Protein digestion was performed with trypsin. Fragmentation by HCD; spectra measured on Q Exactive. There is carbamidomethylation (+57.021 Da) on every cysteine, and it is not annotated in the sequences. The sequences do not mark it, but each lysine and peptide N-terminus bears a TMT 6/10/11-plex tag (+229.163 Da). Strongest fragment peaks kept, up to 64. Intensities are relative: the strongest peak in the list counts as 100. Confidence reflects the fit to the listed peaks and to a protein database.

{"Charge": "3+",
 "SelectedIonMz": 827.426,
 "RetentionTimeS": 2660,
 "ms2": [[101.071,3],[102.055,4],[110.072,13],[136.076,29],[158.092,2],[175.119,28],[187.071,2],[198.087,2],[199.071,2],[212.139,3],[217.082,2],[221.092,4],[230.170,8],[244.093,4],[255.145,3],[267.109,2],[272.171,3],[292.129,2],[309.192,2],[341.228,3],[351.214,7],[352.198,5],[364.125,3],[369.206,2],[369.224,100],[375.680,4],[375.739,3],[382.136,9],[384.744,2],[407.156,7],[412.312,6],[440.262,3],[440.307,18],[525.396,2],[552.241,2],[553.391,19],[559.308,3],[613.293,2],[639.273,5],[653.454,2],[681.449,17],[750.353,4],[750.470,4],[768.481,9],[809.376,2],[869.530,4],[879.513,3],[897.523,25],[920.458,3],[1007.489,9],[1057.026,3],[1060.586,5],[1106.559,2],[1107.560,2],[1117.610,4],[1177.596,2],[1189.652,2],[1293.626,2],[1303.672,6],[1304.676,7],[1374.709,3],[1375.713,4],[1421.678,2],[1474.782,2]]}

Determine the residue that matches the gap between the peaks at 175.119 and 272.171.
The two peaks differ by 97.052; this matches proline (P), residue mass 97.053.

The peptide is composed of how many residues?
21 residues.

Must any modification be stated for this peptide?
No, none to report.

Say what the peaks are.
175.119 y1
272.171 y2
369.224 y3
613.293 y5
750.353 y6
375.680 y6++
920.458 y8
1007.489 y9
1106.559 y10
1177.596 y11
440.307 b2
553.391 b3
681.449 b4
768.481 b5
897.523 b6
1060.586 b7
1117.610 b8
1303.672 b10
1374.709 b11
158.092 y1-NH3
255.145 y2-NH3
351.214 y3-H2O
352.198 y3-NH3
750.470 b5-H2O
879.513 b6-H2O
412.312 a2
525.396 a3
653.454 a4
869.530 a6
187.071 AD internal
199.071 SE-H2O internal
217.082 SE internal
221.092 YG internal
244.093 GAD internal
267.109 HE internal
292.129 YGA internal
364.125 HED-H2O internal
382.136 HED internal
407.156 YGAD internal
101.071 Imm-Q
102.055 Imm-E
110.072 Imm-H
136.076 Imm-Y
230.170 tag ion
1107.560 y10 isotope
1304.676 b10 isotope
1375.713 b11 isotope

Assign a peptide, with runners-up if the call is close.
PIIQSEYGADAVSGLHEDPPR (high)

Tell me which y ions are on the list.
y1, y2, y3, y5, y6, y8, y9, y10 and y11.

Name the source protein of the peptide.
Beta-glucuronidase (Gusb, P06760), residues 531 to 551.